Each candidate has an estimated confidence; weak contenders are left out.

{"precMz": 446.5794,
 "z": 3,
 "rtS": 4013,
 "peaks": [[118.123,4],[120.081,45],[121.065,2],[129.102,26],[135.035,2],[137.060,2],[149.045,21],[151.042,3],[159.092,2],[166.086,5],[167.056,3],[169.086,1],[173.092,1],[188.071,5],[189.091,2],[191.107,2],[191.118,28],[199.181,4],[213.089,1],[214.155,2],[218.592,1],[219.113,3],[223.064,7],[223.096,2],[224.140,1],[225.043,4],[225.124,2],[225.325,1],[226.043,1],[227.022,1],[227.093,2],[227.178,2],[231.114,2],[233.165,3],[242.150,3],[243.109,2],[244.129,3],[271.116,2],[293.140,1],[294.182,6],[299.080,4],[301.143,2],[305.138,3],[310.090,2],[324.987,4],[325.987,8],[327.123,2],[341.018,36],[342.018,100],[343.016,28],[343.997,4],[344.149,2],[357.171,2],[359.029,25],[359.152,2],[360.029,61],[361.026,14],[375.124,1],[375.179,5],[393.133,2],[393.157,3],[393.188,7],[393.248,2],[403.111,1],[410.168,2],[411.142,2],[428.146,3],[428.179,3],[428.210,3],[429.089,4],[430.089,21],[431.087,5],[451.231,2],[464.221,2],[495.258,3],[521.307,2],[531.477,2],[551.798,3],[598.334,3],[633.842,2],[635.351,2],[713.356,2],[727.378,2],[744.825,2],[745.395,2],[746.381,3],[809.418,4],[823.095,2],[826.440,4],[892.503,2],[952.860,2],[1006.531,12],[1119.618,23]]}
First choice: AFLDKQNQVKF
Confidence: firm
Molecular formula: C62H96N16O17
Calculated mass: 1336.7139 Da
Precursor error: +1.8 ppm
Backbone bonds with an ion: 8 of 10
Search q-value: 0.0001
Peak labels:
- 120.081: imm F
- 166.086: y1
- 191.118: a2
- 219.113: b2
- 294.182: y2
- 393.248: y3
- 495.258: y8-NH3++
- 521.307: y4
- 551.798: y9-NH3++
- 633.842: y10++
- 635.351: y5
- 746.381: y6-NH3
- 1006.531: y8
- 1119.618: y9

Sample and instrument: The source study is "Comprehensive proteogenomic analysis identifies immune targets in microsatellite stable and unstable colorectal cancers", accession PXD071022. The sample comes from Homo sapiens. Experimental condition: material: primary tumor tissue (sigmoid colon); clinical group: colon adenocarcinoma; extract: HLA class I peptides (W6/32 immunoprecipitation). Which protease was used? None; the peptides were measured undigested. The mass spectrometer was Orbitrap Ascend.